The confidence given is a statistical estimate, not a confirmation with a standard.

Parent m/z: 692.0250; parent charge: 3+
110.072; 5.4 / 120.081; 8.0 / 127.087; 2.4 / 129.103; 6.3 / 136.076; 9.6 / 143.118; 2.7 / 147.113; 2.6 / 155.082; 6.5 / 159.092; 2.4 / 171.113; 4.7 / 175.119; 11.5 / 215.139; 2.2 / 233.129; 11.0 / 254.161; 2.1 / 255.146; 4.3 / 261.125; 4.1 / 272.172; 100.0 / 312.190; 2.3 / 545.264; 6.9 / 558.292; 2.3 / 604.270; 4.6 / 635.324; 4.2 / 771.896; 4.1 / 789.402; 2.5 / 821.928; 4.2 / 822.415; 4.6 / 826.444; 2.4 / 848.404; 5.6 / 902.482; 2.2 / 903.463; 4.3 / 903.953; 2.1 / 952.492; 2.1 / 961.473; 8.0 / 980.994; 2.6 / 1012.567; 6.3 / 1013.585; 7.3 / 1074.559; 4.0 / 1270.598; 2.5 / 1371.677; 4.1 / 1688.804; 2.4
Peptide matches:
1) IGPYTFVQQHLMIGTDPR as its M+1 isotope, tentative
2) IGPYTFVQ[+0.9840]QHLMIGTDPR, speculative
3) IGPYTFVQQ[+0.9840]HLMIGTDPR, speculative
From protein: NAD-dependent protein deacetylase sirtuin-1 (SIRT1, Q96EB6)
Residues: 182-199
Protein's organism: Homo sapiens
Neutral mass: 2073.053 Da (M+1 peak)
Peak identities under the best match:
m/z 272.172: y2
m/z 175.119: y1
m/z 233.129: internal PY-CO
m/z 136.076: imm. Y
m/z 120.081: imm. F
m/z 545.264: y5
m/z 155.082: internal GP
m/z 110.072: imm. H
m/z 171.113: b2
m/z 255.146: y2-NH3
m/z 903.463: y15++
m/z 821.928: y14++
m/z 261.125: internal PY
m/z 143.118: a2
m/z 789.402: y7
m/z 127.087: internal GP-CO
m/z 902.482: y8
m/z 254.161: y2-H2O

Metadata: Sample organism: Homo sapiens. The peptides result from digestion with trypsin. The spectra were recorded with HCD fragmentation.